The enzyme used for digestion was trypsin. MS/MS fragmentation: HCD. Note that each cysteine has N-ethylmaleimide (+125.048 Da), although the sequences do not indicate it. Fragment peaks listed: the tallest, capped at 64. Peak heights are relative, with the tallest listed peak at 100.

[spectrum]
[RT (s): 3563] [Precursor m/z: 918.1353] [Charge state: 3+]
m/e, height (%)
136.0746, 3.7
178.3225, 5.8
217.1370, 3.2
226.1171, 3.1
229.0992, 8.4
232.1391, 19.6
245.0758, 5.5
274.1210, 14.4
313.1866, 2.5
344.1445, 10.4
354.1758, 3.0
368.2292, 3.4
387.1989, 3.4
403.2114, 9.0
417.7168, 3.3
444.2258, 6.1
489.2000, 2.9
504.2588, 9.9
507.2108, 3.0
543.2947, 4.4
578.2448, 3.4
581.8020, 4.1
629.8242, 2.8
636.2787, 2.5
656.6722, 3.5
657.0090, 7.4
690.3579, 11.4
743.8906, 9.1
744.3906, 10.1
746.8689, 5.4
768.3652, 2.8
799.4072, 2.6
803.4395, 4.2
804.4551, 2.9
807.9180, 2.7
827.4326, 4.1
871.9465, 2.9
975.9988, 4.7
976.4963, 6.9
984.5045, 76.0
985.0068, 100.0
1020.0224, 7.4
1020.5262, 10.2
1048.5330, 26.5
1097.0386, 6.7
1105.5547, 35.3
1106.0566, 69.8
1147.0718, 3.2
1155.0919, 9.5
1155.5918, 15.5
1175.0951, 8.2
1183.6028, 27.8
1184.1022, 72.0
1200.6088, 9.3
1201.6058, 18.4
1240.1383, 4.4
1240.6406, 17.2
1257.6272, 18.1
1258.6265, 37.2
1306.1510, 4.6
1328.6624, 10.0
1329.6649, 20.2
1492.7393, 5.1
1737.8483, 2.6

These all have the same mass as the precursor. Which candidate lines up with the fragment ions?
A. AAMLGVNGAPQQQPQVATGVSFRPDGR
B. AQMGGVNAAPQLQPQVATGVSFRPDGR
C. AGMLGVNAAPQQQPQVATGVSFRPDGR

A (AAMLGVNGAPQQQPQVATGVSFRPDGR).

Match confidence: 99%
Explained peaks: 226.1171 (int GAP); 232.1391 (y2); 274.1210 (b3); 354.1758 (int PQQ); 417.7168 (y7++); 444.2258 (b5); 543.2947 (b6); 581.8020 (y11++); 743.8906 (y14++); 744.3906 (y14++ iso1); 768.3652 (b9-NH3); 799.4072 (y15-NH3++); 807.9180 (y15++); 871.9465 (y16++); 975.9988 (y18-NH3++); 976.4963 (y18-NH3++ iso1); 984.5045 (y18++); 985.0068 (y18++ iso1); 1020.0224 (y19++); 1020.5262 (y19++ iso1); 1048.5330 (y20++); 1097.0386 (y21-NH3++); 1105.5547 (y21++); 1106.0566 (y21++ iso1); 1155.0919 (b23++); 1155.5918 (b23++ iso1); 1175.0951 (y23-NH3++); 1183.6028 (y23++); 1184.1022 (y23++ iso1); 1240.1383 (y24++)